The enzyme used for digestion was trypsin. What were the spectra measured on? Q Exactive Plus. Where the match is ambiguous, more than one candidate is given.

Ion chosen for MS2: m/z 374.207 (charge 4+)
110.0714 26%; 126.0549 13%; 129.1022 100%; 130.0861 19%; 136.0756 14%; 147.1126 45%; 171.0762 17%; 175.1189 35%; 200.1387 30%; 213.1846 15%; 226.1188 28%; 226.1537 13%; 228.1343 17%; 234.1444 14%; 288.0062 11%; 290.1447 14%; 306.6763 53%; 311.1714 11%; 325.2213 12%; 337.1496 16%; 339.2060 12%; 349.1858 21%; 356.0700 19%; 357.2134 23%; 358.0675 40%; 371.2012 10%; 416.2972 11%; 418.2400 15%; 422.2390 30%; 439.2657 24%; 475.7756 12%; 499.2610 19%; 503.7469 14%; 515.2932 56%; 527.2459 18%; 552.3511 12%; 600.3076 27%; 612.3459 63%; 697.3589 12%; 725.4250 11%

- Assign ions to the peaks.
  175.1189 -> y1; 290.1447 -> y2; 418.2400 -> y3; 515.2932 -> y4; 612.3459 -> y5; 306.6763 -> y5^2+; 725.4250 -> y6; 475.7756 -> y8^2+; 527.2459 -> b5-NH3

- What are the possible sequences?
  QSAKEPQLPPKDR [99%]

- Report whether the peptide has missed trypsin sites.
  2; cleavage was missed after K4 and K11.